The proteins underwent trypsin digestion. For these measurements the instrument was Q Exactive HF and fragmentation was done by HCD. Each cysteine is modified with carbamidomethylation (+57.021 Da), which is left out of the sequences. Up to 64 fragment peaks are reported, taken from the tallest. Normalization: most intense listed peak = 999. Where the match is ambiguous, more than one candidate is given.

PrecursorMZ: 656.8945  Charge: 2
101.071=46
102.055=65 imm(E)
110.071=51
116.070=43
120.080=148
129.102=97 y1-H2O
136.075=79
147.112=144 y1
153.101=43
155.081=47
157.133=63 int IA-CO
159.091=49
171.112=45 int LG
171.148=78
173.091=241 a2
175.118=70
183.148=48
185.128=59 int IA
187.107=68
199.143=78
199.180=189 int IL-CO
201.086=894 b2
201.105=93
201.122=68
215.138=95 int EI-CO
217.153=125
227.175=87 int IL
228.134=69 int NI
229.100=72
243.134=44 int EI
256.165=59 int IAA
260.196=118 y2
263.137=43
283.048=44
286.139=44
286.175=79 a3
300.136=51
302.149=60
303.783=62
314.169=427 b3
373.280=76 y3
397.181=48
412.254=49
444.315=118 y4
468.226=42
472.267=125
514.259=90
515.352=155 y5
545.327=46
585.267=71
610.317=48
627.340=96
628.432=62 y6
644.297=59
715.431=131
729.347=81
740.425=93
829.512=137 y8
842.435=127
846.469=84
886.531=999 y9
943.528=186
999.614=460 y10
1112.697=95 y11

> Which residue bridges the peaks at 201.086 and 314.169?
A gap of 113.083 fits leucine or isoleucine (L/I), residue mass 113.084.

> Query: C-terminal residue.
Lysine (K).

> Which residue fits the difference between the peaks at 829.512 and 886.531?
That is a gap of 57.019, so it matches glycine (G) (residue mass 57.021).

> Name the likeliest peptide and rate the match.
AEILGSNIAALLK [99%]

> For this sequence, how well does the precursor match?
Error -1.3 ppm vs. calculated m/z 656.8954.

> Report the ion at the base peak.
The annotation at m/z 886.531 is y9, which stands for the last 9 residues (GSNIAALLK), charge 1+.